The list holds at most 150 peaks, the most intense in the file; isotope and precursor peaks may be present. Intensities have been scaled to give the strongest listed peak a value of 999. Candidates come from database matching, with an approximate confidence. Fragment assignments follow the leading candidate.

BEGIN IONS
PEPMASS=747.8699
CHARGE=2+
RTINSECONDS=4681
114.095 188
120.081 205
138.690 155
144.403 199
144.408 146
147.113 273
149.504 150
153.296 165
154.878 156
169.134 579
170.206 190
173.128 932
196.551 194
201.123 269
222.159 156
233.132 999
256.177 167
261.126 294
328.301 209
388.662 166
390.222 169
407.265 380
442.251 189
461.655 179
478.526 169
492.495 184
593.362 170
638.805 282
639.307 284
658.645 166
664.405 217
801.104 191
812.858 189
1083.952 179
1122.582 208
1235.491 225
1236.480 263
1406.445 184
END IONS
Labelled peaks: 147.113 = y1 +K | 407.265 = y3 +FL | 593.362 = y5 +SV | 664.405 = y6 +A | 201.123 = b2 +TV | 638.805 = y11-18^2+ | 173.128 = a2 | 120.081 = immonium F | 639.307 = y11-18^2+ 13C
Best candidate: TVQEDEEASVFLK 0.90
Formula: C65H103N15O25
Theoretical neutral mass: 1493.7250 Da
Precursor mass error: +0.2 ppm
Protein match: Hephaestin (CP, A0A671YT73)
Location: 49-61
Organism: Sparus aurata
Order not shown by the fragments: T1-V2, Q3-E7, S9-V10, F11-L12

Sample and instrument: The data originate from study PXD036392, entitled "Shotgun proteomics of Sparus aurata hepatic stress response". Taxonomy: Sparus aurata. Recorded for this sample: material: liver; trial: hypoxia; time: 48 h. Digestion was done with trypsin. Which instrument? Q Exactive.